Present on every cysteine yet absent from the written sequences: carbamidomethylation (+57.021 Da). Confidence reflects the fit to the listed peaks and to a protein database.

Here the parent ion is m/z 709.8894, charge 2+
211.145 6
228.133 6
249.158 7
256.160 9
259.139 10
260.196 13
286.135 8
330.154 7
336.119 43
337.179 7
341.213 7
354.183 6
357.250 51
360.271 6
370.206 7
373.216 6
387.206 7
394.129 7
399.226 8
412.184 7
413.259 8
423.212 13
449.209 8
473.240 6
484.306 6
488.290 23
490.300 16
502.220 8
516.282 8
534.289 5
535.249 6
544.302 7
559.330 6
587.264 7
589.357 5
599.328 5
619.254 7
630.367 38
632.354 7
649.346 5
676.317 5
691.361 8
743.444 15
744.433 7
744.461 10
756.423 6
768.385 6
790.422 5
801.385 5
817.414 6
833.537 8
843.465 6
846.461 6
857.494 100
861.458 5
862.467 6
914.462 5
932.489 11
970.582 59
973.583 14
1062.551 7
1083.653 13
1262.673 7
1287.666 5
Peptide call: GDYLINLAAMPIK
How sure: 0.99
PTMs: none
Molecular formula: C65H107N15O18S
Bond coverage: 9 of 12
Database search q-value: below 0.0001
Precursor neutral mass: 1417.764 Da
Residues the ladder does not order: G1-Y3, I12-K13
Peak annotations:
ion	m/z
y2+	260.196
y3+	357.250
y4+	488.290
y5+	559.330
y6+	630.367
y7+	743.444
y8+	857.494
y9+	970.582
y10+	1083.653
b3+	336.119
b4+	449.209
b6+	676.317
b9-NH3+	914.462
internal PI	211.145
internal IN	228.133
internal NLAA	370.206
internal LAAM	387.206

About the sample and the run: The sample was prepared from Flavobacterium johnsoniae. Sample conditions: medium: CYE medium. Digest: trypsin. Mass spectrometer used: timsTOF Pro.